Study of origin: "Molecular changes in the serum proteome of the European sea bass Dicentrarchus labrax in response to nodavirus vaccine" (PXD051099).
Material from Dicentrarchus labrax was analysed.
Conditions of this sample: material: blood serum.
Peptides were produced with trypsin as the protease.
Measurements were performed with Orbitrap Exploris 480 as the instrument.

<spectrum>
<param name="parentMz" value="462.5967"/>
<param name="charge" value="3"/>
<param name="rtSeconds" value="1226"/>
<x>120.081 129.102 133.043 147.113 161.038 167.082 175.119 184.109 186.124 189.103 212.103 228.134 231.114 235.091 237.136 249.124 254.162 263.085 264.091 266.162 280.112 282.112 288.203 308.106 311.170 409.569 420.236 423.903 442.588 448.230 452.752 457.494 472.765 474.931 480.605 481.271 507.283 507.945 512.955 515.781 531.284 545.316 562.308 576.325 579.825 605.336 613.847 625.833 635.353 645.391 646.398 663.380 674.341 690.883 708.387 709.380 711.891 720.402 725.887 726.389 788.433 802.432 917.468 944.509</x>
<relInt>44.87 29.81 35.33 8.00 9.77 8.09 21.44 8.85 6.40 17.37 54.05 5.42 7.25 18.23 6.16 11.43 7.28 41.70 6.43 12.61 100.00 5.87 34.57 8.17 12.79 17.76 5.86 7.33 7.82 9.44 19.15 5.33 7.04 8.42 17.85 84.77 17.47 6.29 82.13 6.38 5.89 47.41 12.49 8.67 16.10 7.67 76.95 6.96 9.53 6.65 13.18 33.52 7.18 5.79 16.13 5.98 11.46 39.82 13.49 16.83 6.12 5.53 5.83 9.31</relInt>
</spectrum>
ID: VQKLEKELQDR, very likely, 90%
Modifications: none
Molecular formula: C59H104N18O20
Monoisotopic mass: 1384.7674 Da
Backbone bonds with an ion: 6 of 10
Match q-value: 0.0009
Explained peaks:
m/z 175.119: y1
m/z 228.134: b2
m/z 515.781: y8^2+
m/z 531.284: y4
m/z 579.825: y9^2+
m/z 635.353: y10-NH3^2+
m/z 788.433: y6
m/z 917.468: y7